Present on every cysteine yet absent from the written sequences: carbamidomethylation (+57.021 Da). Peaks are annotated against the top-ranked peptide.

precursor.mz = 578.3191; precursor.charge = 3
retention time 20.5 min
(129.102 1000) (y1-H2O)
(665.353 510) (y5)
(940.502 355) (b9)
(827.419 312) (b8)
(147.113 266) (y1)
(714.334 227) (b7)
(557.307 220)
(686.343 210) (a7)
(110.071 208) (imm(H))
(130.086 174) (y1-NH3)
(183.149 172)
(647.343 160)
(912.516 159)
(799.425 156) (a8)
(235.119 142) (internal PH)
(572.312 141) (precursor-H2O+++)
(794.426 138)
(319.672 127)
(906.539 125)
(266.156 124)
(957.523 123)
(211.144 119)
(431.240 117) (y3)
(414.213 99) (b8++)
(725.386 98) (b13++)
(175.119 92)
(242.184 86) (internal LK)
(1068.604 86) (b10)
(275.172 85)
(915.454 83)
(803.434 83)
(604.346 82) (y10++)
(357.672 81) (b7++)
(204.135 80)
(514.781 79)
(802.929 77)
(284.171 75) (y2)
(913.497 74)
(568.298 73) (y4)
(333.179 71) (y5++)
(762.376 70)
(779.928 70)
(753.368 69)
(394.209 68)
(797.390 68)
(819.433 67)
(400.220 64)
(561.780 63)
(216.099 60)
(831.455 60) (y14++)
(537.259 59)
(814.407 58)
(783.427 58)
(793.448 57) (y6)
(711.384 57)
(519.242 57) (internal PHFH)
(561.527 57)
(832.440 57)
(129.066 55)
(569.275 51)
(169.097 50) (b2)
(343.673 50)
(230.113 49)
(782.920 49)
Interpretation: APSRNGMILKPHFHK, high
Matched intensity: 59%
Cleavages seen: 11 of 14

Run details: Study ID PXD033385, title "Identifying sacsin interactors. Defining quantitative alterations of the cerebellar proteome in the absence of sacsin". Species listed for the study: Homo sapiens and Mus musculus. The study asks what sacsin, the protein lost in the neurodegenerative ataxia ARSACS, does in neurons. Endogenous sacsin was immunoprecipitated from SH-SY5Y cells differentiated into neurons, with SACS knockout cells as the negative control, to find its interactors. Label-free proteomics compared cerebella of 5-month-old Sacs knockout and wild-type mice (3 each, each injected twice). Sample details: strain: C57BL/6; material: cerebellum; genotype: wild type; extract: whole tissue lysate (8 M urea); method: Orbitrap Exploris 480. The protease here was trypsin. Fragmentation | HCD.